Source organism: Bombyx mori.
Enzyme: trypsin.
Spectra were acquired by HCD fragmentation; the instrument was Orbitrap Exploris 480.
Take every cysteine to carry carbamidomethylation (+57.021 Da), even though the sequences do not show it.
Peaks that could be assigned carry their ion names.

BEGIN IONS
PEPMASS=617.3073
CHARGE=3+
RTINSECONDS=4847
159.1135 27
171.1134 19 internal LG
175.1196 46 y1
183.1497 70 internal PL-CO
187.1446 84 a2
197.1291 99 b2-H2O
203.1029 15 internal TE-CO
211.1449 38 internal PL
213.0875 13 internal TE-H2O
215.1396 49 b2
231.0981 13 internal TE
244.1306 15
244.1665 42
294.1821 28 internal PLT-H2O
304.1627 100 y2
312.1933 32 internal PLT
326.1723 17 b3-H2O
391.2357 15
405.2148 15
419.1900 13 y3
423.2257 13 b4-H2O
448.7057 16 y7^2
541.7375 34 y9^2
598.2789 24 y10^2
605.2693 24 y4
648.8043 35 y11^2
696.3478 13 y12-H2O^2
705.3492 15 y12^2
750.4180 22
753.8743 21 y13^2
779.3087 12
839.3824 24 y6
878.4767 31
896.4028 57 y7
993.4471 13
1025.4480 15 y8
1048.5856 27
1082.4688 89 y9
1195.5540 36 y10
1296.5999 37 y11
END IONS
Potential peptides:
1. ITEPLTLGEGPHWDER (99%)
Modifications: none
Chemical formula: C82H124N22O27
Theoretical neutral mass: 1848.9006 Da
Intensity explained: 83%
Bond coverage: 13 of 15
Organism: Bombyx mori
Neutral mass: 1848.900 Da
Residues the ladder does not order: I1-T2, P11-H12
Probably co-isolated: SVGIQYIEAVR [z=2] - b3 244.13, y6 750.42, y7 878.48, y9 1048.59